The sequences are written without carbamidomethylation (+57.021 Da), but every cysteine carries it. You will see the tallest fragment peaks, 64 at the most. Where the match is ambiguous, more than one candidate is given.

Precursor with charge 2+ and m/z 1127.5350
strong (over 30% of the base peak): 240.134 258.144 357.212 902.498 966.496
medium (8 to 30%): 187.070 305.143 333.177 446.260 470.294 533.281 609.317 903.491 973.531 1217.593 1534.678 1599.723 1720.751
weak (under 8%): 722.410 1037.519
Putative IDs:
- GTVVIGEGEMDEAPM[Oxidation]LYIGEK - good
Calculated monoisotopic mass: 2253.0545 Da; Error: +0.4 ppm; Bonds covered: 9 of 20; Order taken from the database: G1-V3, G6-E12, P14-M15, G19-K21
Ions assigned: internal-GE = 187.070, b3-H2O = 240.134, b3 = 258.144, y3 = 333.177, b4 = 357.212, y4 = 446.260, b5 = 470.294, y5 = 609.317, y6 = 722.410, y8-CH4SO = 902.498, y8 = 966.496, y9-CH4SO = 973.531, y9 = 1037.519

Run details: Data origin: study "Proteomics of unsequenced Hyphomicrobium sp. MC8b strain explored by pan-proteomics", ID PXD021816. Sampled organism(s): Hyphomicrobium sp. MC8b. Recorded for this sample: strain: MC8b; material: cells; medium: mineral minimal medium; time: exponential phase; genome: PRJEB40967. Proteins were digested with trypsin. The spectra were recorded on Q Exactive HF.